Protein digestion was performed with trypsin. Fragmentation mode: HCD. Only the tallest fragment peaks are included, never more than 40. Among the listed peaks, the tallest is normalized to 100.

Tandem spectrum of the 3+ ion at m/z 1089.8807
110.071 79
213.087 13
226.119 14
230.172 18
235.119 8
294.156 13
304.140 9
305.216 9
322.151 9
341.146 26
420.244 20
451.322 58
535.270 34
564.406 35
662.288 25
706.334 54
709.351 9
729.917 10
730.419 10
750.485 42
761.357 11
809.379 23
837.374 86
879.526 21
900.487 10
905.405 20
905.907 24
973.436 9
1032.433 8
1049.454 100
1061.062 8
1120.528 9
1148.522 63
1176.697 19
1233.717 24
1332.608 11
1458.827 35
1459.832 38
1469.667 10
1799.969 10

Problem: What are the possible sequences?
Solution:
1) (tmtpro)-DDGNMPDVPSHPQDPQGPSLEWLK(tmtpro): 99%

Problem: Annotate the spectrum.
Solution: 110.07 is Imm-H | 213.09 is int PD | 226.12 is int PQ | 235.12 is int HP | 304.14 is int PSH-H2O | 305.22 is intact tag | 322.15 is int PSH | 341.15 is int PQD | 420.24 is b1 | 451.32 is y1 | 535.27 is b2 | 564.41 is y2 | 662.29 is int PSHPQD | 706.33 is b4 | 729.92 is y10(2+) | 730.42 is y10(2+)+i | 750.49 is y3 | 809.38 is a5 | 837.37 is b5 | 879.53 is y4 | 905.41 is b14(2+) | 905.91 is b14(2+)+i | 1032.43 is b7-NH3 | 1049.45 is b7 | 1120.53 is a8 | 1148.52 is b8 | 1176.70 is y7 | 1233.72 is y8 | 1332.61 is b10 | 1458.83 is y10 | 1459.83 is y10+i | 1469.67 is b11

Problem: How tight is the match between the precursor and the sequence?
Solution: The error is +1.2 ppm, given a calculated m/z of 1089.8794.

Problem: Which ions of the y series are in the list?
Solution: y1, y2, y3, y4, y7, y8 and y10.

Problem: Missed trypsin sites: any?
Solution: No site was missed.